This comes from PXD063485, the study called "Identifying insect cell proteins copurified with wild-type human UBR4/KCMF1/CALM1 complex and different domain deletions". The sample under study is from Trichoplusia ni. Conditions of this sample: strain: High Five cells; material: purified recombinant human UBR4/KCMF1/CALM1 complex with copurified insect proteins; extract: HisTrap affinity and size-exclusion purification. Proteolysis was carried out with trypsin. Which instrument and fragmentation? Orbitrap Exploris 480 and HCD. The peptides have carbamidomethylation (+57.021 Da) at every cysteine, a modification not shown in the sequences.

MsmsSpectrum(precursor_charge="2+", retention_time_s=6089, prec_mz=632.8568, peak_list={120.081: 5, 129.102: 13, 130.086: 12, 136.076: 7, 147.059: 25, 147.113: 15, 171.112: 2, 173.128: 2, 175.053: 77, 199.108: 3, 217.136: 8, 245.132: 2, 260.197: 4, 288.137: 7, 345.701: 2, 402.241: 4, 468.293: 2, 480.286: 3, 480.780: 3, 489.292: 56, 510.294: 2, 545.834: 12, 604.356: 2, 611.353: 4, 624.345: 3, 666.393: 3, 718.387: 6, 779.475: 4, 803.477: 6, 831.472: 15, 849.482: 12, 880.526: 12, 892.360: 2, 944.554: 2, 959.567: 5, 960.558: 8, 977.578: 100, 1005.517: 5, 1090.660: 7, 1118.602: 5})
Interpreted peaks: y1 +K at 147.113 | y2 +L at 260.197 | y4 +SY at 510.294 | y5 +R at 666.393 | y6 +I at 779.475 | y7 +T at 880.526 | y8 +P at 977.578 | y8 2+ at 489.292 | y9 +L at 1090.660 | y9 2+ at 545.834 | b1 +(carb)-M at 175.053 | b2 +L at 288.137 | b8 at 1005.517 | b9 +L at 1118.602 | y1-H2O at 129.102 | y1-NH3 at 130.086 | y8-H2O at 959.567 | y8-NH3 at 960.558 | y8-H2O 2+ at 480.286 | y8-NH3 2+ at 480.780 | a1 at 147.059 | p-NH3 2+ at 624.345 | internal PT-CO at 171.112 | internal PT at 199.108 | internal PTIR at 468.293 | internal PTIRSY at 718.387 | Imm-Y at 136.076
Peptide: (carb)-MLPTIRSYLK, probability 90%
PTMs: carbamylation on the N-terminus; Molecular formula: C57H97N15O15S; Calculated monoisotopic mass: 1263.7009 Da; Mass error: -1.5 ppm; Share of listed intensity explained: 86%; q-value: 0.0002; Precursor neutral mass: 1263.699 Da